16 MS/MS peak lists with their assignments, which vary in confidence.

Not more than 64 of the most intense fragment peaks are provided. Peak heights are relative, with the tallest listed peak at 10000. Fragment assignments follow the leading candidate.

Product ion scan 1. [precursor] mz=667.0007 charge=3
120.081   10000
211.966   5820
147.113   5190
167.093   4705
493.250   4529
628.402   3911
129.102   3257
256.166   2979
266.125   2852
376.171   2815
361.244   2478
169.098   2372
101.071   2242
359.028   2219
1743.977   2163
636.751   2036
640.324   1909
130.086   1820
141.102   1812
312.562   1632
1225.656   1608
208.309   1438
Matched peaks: immonium Q 101.071 | immonium F 120.081 | y1-H2O 129.102 | y1-NH3 130.086 | internal PA-CO 141.102 | y1 147.113 | a1 167.093 | internal PA 169.098 | b2 266.125 | y3 361.244 | b3-H2O 376.171 | b4 493.250 | y6 628.402 | b5 640.324
Sequences that fit: {"[+57.0215]-HAQVFSTADDNQPAVTIK": 0.25, "H[+57.0215]AQVFSTADDNQPAVTIK": 0.15, "other": 0.60}
The site of the modification is ambiguous.
Observed mass: 1997.980 Da

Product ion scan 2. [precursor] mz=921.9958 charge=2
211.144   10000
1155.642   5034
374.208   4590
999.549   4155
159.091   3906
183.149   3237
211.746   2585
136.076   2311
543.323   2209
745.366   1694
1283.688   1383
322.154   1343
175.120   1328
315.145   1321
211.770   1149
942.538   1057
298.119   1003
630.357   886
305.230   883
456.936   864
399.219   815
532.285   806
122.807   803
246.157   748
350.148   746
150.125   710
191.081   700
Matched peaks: immonium Y 136.076 | immonium W 159.091 | y1 175.120 | a2 183.149 | b2 211.144 | y2 246.157 | internal WQ 315.145 | internal YW-CO 322.154 | internal YW 350.148 | b3 374.208 | y5 543.323 | y6 630.357 | b6 745.366 | y9 942.538 | y10 999.549 | y12 1155.642 | y13 1283.688
Sequences that fit: {"[+26.0157]-LAYWQGVGAQLSPTVAR": 0.85, "other": 0.15}
Share of listed intensity explained: 82% | Observed mass: 1841.977 Da

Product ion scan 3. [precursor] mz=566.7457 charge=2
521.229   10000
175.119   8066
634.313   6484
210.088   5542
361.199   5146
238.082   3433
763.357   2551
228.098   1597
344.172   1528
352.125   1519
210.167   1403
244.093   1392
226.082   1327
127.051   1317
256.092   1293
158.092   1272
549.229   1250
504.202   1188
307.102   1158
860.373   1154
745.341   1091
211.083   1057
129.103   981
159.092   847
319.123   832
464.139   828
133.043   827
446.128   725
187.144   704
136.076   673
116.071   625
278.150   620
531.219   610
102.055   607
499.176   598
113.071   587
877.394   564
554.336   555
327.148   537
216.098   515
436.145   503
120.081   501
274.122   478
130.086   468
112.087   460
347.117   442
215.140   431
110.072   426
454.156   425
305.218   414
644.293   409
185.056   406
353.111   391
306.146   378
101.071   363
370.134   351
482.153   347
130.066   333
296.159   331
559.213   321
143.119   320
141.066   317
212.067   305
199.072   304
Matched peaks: immonium E 102.055 | immonium R-NH3 112.087 | a2 127.051 | immonium C(cam) 133.043 | y1-NH3 158.092 | immonium W 159.092 | y1 175.119 | internal TN 216.098 | internal NE-H2O 226.082 | a3 228.098 | b3-H2O 238.082 | internal NE 244.093 | b3 256.092 | internal LC[+57.0215] 274.122 | internal C[+57.0215]W-CO 319.123 | y2-NH3 344.172 | internal C[+57.0215]W 347.117 | b4-H2O 352.125 | b4-NH3 353.111 | y2 361.199 | b4 370.134 | b5-NH3 482.153 | b5 499.176 | y3-NH3 504.202 | y3 521.229 | y4 634.313 | y5-H2O 745.341 | y5 763.357 | y6-NH3 860.373 | y6 877.394
Sequences that fit: {"N[-17.0265]GTNELC[+57.0215]WR": 0.70, "other": 0.30}
Observed mass: 1131.477 Da

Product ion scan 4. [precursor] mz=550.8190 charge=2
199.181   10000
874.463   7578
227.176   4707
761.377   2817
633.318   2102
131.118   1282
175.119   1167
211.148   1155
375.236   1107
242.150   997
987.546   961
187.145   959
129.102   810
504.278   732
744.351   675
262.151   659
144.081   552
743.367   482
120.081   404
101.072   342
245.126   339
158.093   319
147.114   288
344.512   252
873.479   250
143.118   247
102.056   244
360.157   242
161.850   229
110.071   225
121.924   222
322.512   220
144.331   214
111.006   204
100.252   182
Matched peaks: immonium Q 101.072 | immonium E 102.056 | y1-NH3 158.093 | y1 175.119 | a2 199.181 | b2 227.176 | internal LQ 242.150 | y2-NH3 245.126 | y2 262.151 | y3 375.236 | y4 504.278 | y5 633.318 | y6-H2O 743.367 | y6-NH3 744.351 | y6 761.377 | y7 874.463 | y8 987.546
Sequences that fit: {"IILQQ[+0.9840]EISR": 0.99}
Formula: C48H85N13O16 | Share of listed intensity explained: 82% | Observed mass: 1099.623 Da

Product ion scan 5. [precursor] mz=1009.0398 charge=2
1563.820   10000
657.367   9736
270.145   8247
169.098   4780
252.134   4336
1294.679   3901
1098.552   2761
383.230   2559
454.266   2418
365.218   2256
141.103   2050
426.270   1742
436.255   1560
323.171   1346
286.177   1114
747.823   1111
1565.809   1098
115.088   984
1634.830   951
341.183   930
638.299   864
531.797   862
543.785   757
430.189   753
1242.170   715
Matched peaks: a2 141.103 | b2 169.098 | b3-H2O 252.134 | b3 270.145 | internal ATL 286.177 | internal APAT 341.183 | b4-H2O 365.218 | b4 383.230 | a5 426.270 | b5-H2O 436.255 | b5 454.266 | y6 657.367 | y11 1098.552 | y13 1294.679 | y16 1563.820
Sequences that fit: {"PATLAPATPVPSAADPASQVR": 0.90}
Formula: C88H145N25O29 | Share of listed intensity explained: 86% | Observed mass: 2016.065 Da

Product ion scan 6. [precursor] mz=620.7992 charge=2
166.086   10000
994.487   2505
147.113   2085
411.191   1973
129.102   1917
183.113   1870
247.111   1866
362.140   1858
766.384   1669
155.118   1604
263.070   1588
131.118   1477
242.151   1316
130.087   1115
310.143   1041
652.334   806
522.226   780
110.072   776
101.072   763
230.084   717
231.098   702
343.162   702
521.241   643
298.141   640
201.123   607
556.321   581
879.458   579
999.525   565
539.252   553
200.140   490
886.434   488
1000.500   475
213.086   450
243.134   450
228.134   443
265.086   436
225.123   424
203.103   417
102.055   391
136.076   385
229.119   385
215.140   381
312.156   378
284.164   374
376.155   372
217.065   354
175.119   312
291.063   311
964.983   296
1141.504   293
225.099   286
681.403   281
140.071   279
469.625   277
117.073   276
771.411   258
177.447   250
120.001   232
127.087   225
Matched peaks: immonium Q 101.072 | y1-H2O 129.102 | y1-NH3 130.087 | y1 147.113 | b2-CH4SO 183.113 | b2 247.111 | b3-CH4SO 298.141 | y2 310.143 | internal DLN 343.162 | b3 362.140 | internal M[+15.9949]DL 376.155 | y3 411.191 | y4-H2O 521.241 | y4-NH3 522.226 | y4 539.252 | y5 652.334 | y6 766.384 | y7 879.458 | y8 994.487
Sequences that fit: {"VM[+15.9949]DLNLQTM[+31.9898]K": 0.90}
Formula: C50H89N13O19S2 | Share of listed intensity explained: 44% | Observed mass: 1239.584 Da

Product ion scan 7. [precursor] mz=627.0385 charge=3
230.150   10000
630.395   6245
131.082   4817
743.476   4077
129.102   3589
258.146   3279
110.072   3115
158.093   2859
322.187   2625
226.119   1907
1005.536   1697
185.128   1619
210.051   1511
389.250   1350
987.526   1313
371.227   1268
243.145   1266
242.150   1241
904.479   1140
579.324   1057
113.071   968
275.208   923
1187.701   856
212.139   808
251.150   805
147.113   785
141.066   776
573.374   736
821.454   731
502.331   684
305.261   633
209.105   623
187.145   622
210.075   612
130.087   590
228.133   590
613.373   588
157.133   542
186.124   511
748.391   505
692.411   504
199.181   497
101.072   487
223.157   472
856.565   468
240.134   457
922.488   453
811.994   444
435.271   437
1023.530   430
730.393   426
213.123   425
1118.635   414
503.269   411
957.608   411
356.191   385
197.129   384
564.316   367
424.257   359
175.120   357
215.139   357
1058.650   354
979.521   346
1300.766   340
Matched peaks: immonium H 110.072 | y1-H2O 129.102 | y1-NH3 130.087 | a1 131.082 | y1 147.113 | internal LA-CO 157.133 | internal LA 185.128 | internal TI-CO 187.145 | internal TI-H2O 197.129 | internal AH 209.105 | internal TI 215.139 | internal HL-CO 223.157 | internal LN 228.133 | a2 230.150 | b2-H2O 240.134 | internal IGA 242.150 | internal NK 243.145 | internal HL 251.150 | b2 258.146 | y2 275.208 | internal LAH 322.187 | internal GALN 356.191 | b3 371.227 | y3 389.250 | b4-H2O 424.257 | internal LAHL 435.271 | y4 502.331 | b9-H2O^2 503.269 | y5 573.374 | b5 579.324 | y6-NH3 613.373 | y6 630.395 | b6 692.411 | y7 743.476 | b7 821.454 | y8 856.565 | b8-H2O 904.479 | b8 922.488 | y9 957.608 | b9-H2O 1005.536 | b9 1023.530 | y10 1058.650 | b10-H2O 1118.635 | y11 1187.701 | y12 1300.766
Sequences that fit: {"[+57.0215]-TVLAHLETTIIGALNKK": 0.70, "other": 0.30}
Observed mass: 1878.094 Da

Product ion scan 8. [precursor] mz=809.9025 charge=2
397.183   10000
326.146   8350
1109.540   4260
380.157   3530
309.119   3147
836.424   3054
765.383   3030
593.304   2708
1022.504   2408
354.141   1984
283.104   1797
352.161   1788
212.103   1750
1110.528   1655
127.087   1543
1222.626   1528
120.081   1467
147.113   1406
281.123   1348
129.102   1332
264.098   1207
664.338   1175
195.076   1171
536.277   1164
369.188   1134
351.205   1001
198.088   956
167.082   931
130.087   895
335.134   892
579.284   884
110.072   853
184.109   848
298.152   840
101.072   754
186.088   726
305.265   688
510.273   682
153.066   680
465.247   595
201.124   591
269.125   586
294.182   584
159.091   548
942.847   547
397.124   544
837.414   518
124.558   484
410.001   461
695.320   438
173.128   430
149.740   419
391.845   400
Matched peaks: immonium Q 101.072 | immonium F 120.081 | a1 127.087 | y1-H2O 129.102 | y1-NH3 130.087 | y1 147.113 | immonium W 159.091 | internal LS-CO 173.128 | a2 184.109 | internal NA 186.088 | b2-NH3 195.076 | internal LS 201.124 | b2 212.103 | y2 294.182 | a3 298.152 | b3-NH3 309.119 | b3 326.146 | y3 351.205 | a4 369.188 | b4-NH3 380.157 | b4 397.183 | b5 510.273 | y5 536.277 | b6-H2O 579.284 | y6 593.304 | y7 664.338 | y8 765.383 | y9 836.424 | y10 1022.504 | y11 1109.540 | y12 1222.626
Sequences that fit: {"[+26.0157]-QGNALSWATAGGQGFK": 0.90}
Share of listed intensity explained: 76% | Observed mass: 1617.790 Da

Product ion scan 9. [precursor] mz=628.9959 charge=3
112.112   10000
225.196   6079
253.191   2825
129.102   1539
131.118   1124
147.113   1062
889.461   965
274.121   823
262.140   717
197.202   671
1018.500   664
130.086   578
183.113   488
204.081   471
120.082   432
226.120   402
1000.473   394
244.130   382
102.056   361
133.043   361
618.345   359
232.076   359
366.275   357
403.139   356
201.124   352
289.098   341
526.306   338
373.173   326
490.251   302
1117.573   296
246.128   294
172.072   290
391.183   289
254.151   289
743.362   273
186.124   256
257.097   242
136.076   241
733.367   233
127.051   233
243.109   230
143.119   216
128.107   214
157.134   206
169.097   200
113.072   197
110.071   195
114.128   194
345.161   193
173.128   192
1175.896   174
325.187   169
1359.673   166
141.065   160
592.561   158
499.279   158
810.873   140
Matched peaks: immonium E 102.056 | a1 112.112 | y1-H2O 129.102 | y1-NH3 130.086 | immonium C(cam) 133.043 | y1 147.113 | internal GN 172.072 | internal C[+57.0215]A-CO 204.081 | a2 225.196 | internal C[+57.0215]A 232.076 | internal AGN 243.109 | y2-H2O 244.130 | internal LC[+57.0215]-CO 246.128 | b2 253.191 | y2 262.140 | internal LC[+57.0215] 274.121 | internal C[+57.0215]AG 289.098 | internal LC[+57.0215]A 345.161 | b3 366.275 | y3-H2O 373.173 | y3 391.183 | internal C[+57.0215]AGN 403.139 | y4 490.251 | b4 526.306 | y5 618.345 | y6 733.367 | y8 889.461 | y9 1018.500 | y10 1117.573 | y13 1359.673
Sequences that fit: {"[+26.0157]-IILC[+57.0215]AGNVEGVDKVEDK": 0.85, "other": 0.15}
Share of listed intensity explained: 80% | Observed mass: 1883.966 Da

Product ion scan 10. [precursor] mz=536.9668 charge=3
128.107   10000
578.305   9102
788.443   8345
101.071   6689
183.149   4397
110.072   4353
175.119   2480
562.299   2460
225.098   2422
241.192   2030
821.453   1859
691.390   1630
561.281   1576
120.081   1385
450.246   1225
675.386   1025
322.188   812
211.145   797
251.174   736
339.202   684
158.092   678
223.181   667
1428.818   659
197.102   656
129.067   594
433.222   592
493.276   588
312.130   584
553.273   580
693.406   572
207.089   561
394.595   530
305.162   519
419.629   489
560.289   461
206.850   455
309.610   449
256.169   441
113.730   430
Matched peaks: immonium Q 101.071 | immonium H 110.072 | immonium F 120.081 | a1 128.107 | y1-NH3 158.092 | y1 175.119 | internal PI-CO 183.149 | internal SH-CO 197.102 | internal SH-H2O 207.089 | internal PI 211.145 | internal SH 225.098 | a2 241.192 | b2-H2O 251.174 | y2-NH3 305.162 | internal SHS 312.130 | y2 322.188 | internal IQP 339.202 | y3-NH3 433.222 | y3 450.246 | b4 493.276 | y4-NH3 561.281 | b5-H2O 562.299 | y4 578.305 | b6-H2O 675.386 | y5 691.390 | y6 788.443 | b7 821.453
Sequences that fit: {"[+42.0106]-LLSHSIQPIQQFR": 0.85, "other": 0.15}
Formula: C73H117N21O20 | Share of listed intensity explained: 92% | Observed mass: 1607.879 Da

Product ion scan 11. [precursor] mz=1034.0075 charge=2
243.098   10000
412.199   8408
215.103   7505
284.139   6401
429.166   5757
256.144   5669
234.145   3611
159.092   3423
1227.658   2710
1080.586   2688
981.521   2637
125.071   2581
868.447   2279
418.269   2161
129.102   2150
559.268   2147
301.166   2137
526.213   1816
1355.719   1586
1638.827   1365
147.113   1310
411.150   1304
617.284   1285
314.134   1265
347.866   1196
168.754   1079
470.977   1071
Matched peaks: y1-H2O 129.102 | y1 147.113 | immonium W 159.092 | a2 215.103 | y2 234.145 | b2 243.098 | internal PW-CO 256.144 | internal PW 284.139 | b3 314.134 | b4-H2O 411.150 | internal PWQ 412.199 | y4 418.269 | b4 429.166 | b5 526.213 | internal PWQF 559.268 | y8 868.447 | y9 981.521 | y10 1080.586 | y11 1227.658 | y12 1355.719
Sequences that fit: {"[+26.0157]-SEADPWQFVITADYALSK": 0.80, "other": 0.20}
Observed mass: 2066.000 Da

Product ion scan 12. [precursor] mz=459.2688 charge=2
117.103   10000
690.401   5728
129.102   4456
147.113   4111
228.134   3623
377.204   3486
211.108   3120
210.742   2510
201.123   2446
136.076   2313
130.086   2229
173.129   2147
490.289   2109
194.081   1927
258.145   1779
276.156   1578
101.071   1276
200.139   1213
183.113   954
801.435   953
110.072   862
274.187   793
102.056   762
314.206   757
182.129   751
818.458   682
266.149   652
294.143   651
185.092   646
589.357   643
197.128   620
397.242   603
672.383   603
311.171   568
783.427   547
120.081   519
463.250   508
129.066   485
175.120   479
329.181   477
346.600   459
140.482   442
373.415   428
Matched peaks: immonium Q 101.071 | y1-H2O 129.102 | y1-NH3 130.086 | y1 147.113 | internal TV-CO 173.129 | internal TV-H2O 183.113 | a2 200.139 | internal TV 201.123 | b2-NH3 211.108 | b2 228.134 | y2-H2O 258.145 | y2 276.156 | b3-H2O 311.171 | internal TVL 314.206 | b3 329.181 | y3 377.204 | y4 490.289 | y5 589.357 | y6 690.401 | y7-NH3 801.435 | y7 818.458
Sequences that fit: {"VQTVLTQ[+0.9840]K": 0.99}
Formula: C40H72N10O14 | Share of listed intensity explained: 62% | Observed mass: 916.523 Da

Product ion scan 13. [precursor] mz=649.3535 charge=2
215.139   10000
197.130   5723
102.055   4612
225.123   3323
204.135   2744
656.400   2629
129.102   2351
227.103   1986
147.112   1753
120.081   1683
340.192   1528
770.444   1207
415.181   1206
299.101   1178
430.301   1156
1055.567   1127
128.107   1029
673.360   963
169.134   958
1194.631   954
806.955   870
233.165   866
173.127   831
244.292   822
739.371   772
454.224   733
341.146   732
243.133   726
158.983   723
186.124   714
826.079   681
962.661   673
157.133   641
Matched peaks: a1 102.055 | y1-H2O 129.102 | y1 147.112 | y2-H2O 186.124 | y2 204.135 | a2 215.139 | b2-H2O 225.123 | internal PE 227.103 | b2 243.133 | internal NPE 341.146 | b4 415.181 | y4 430.301 | y6 656.400 | b7 739.371 | y7 770.444 | y10 1055.567
Sequences that fit: {"[+42.0106]-SLDGLNPELIGK": 0.90}
Formula: C57H96N14O20 | Share of listed intensity explained: 64% | Observed mass: 1296.692 Da

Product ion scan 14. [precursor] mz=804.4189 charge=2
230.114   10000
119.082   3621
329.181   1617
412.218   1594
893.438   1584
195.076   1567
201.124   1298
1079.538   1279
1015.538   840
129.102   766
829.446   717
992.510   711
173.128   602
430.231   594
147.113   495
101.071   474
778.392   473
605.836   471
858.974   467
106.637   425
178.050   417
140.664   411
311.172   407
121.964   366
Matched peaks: immonium Q 101.071 | y1-H2O 129.102 | y1 147.113 | internal VT-CO 173.128 | internal VT 201.124 | b2 230.114 | b3-H2O 311.172 | b3 329.181 | b4-H2O 412.218 | b4 430.231 | y8-CH4SO 829.446 | y8 893.438 | y9 992.510 | y10-CH4SO 1015.538 | y10 1079.538
Sequences that fit: {"TQVTVSVN[+0.9840]GSVQM[+15.9949]LK": 0.80, "TQVTVSVNGSVQ[+0.9840]M[+15.9949]LK": 0.15}
The site of the modification is ambiguous.
Observed mass: 1606.823 Da

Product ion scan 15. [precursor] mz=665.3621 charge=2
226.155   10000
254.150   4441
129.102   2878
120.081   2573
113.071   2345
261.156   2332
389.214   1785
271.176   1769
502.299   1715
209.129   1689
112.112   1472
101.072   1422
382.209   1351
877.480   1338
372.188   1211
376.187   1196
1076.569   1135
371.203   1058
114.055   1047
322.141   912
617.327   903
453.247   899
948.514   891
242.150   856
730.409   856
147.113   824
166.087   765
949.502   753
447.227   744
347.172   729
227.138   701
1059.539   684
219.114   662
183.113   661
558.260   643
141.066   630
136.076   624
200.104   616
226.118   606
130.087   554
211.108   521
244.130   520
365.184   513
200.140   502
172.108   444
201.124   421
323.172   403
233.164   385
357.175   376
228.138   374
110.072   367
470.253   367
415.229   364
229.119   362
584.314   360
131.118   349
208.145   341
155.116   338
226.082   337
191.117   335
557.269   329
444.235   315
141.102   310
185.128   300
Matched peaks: immonium Q 101.072 | a1 113.071 | immonium F 120.081 | y1-H2O 129.102 | y1-NH3 130.087 | b1 141.066 | y1 147.113 | internal QA-CO 172.108 | internal AF-CO 191.117 | internal QA 200.104 | internal ID-CO 201.124 | internal AF 219.114 | a2 226.155 | internal ID 229.119 | internal IQ 242.150 | y2-NH3 244.130 | b2 254.150 | y2 261.156 | internal QAF 347.172 | internal DIQ 357.175 | b3-NH3 365.184 | y3-H2O 371.203 | y3-NH3 372.188 | internal FID 376.187 | b3 382.209 | y3 389.214 | internal AFID 447.227 | b4 453.247 | y4 502.299 | y5 617.327 | y6 730.409 | y7 877.480 | y8 948.514 | y9-NH3 1059.539 | y9 1076.569
Sequences that fit: {"[+26.0157]-NIQAFIDIQNK": 0.90}
Share of listed intensity explained: 73% | Observed mass: 1328.710 Da

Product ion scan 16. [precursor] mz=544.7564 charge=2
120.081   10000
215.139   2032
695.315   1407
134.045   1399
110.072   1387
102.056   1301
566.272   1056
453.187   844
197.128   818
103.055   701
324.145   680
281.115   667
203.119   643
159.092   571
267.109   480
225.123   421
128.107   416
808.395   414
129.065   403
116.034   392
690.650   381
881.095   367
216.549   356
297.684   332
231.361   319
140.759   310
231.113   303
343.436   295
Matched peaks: a1 102.056 | immonium H 110.072 | y1-H2O 116.034 | immonium F 120.081 | y1 134.045 | immonium W 159.092 | a2 215.139 | b2-H2O 225.123 | internal HE 267.109 | y2 281.115 | internal WH 324.145 | internal WHE 453.187 | b4 566.272 | b5 695.315 | b6 808.395
Sequences that fit: {"[+42.0106]-SIWHELFD": 0.90}
Formula: C52H69N11O15 | Share of listed intensity explained: 80% | Observed mass: 1087.498 Da

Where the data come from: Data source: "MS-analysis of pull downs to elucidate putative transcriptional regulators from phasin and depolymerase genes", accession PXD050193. Species: Cupriavidus necator H16. Proteins were proteolysed with trypsin. Mass spectrometer used: Q Exactive HF. Where isotope peaks gave a fragment's charge, it was converted to its singly charged m/z.